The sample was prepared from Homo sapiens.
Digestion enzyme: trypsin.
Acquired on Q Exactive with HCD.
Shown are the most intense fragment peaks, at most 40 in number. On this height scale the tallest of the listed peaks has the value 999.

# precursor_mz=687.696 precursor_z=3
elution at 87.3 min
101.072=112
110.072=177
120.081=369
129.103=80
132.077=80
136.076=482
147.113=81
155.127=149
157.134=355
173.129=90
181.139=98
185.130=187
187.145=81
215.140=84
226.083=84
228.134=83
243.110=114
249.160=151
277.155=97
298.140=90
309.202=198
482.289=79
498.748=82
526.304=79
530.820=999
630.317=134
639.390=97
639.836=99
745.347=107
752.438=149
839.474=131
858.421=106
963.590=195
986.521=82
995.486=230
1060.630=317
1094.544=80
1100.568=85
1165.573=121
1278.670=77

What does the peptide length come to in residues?
It has 18 residues.

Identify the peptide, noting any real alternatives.
ALNQEQVIAVHIDNGFMR(+6.02) 0.99

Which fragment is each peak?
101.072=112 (immonium Q)
110.072=177 (immonium H)
120.081=369 (immonium F)
129.103=80 (unknown)
132.077=80 (unknown)
136.076=482 (unknown)
147.113=81 (unknown)
155.127=149 (unknown)
157.134=355 (a2)
173.129=90 (unknown)
181.139=98 (y1)
185.130=187 (b2)
187.145=81 (unknown)
215.140=84 (unknown)
226.083=84 (unknown)
228.134=83 (unknown)
243.110=114 (unknown)
249.160=151 (unknown)
277.155=97 (unknown)
298.140=90 (unknown)
309.202=198 (unknown)
482.289=79 (unknown)
498.748=82 (unknown)
526.304=79 (unknown)
530.820=999 (unknown)
630.317=134 (y5)
639.390=97 (unknown)
639.836=99 (y11++)
745.347=107 (y6)
752.438=149 (unknown)
839.474=131 (unknown)
858.421=106 (y7)
963.590=195 (unknown)
986.521=82 (y17-H2O++)
995.486=230 (y8)
1060.630=317 (unknown)
1094.544=80 (y9)
1100.568=85 (unknown)
1165.573=121 (y10)
1278.670=77 (y11)

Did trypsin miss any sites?
It has none.